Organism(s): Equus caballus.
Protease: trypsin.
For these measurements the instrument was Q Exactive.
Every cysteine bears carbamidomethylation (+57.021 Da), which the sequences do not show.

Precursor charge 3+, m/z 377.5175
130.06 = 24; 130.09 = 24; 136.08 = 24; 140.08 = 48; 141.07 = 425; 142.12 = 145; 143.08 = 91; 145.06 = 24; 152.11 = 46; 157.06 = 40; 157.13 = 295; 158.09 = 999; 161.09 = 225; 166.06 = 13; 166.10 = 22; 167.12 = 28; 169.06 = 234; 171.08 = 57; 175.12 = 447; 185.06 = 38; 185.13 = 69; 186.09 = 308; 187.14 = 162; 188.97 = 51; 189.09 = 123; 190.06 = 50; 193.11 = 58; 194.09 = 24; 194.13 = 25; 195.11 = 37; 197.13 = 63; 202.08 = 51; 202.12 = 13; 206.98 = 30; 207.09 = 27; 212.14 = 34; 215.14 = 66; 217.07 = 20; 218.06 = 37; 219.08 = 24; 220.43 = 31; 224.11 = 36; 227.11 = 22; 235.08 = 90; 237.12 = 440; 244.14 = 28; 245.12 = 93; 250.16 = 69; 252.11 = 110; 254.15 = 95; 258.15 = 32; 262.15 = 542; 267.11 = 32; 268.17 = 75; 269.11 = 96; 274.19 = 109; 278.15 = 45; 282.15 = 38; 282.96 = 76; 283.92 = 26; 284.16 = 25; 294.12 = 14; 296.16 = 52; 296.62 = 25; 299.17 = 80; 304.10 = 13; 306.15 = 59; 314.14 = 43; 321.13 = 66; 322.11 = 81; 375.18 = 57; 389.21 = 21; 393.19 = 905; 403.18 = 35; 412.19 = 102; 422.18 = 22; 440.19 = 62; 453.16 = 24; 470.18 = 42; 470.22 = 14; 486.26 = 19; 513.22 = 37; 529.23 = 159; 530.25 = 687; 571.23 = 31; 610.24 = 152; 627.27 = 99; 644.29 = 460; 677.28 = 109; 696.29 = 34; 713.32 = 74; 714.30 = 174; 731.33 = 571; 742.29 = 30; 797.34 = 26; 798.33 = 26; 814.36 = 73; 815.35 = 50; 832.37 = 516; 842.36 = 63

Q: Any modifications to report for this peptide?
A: The answer is no.

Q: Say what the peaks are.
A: a2+ at 158.09, y3+ at 393.19, y4+ at 530.25, y6+ at 731.33, y2+ at 262.15, y7+ at 832.37, y5+ at 644.29, y1+ at 175.12, b2+ at 186.09, int. AI-CO at 157.13, b2-NH3+ at 169.06, int. TS-CO at 161.09, y6-NH3+ at 714.30, int. IT-CO at 187.14, int. TS at 189.09, int. NH at 252.11, y5-NH3+ at 627.27, int. HM at 269.11, y2-NH3+ at 245.12, b3+ at 299.17, y6-H2O+ at 713.32, y7-H2O+ at 814.36, int. AI at 185.13, int. IT at 215.14, int. IT-H2O at 197.13, int. TSNH at 440.19, y3-H2O+ at 375.18, int. TS-H2O at 171.08, int. SN at 202.08, y7-NH3+ at 815.35, y5-NH3++ at 314.14, int. SNHM at 470.18, b3-NH3+ at 282.15, y4-NH3+ at 513.22, int. NH-CO at 224.11, y2-H2O+ at 244.14, int. MS at 219.08

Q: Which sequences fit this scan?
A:
1. NAITSNHMSR	firm, 99%

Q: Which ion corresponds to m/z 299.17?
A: Assignment for m/z 299.17: b3+, i.e. the first 3 residues (NAI), charge 1+.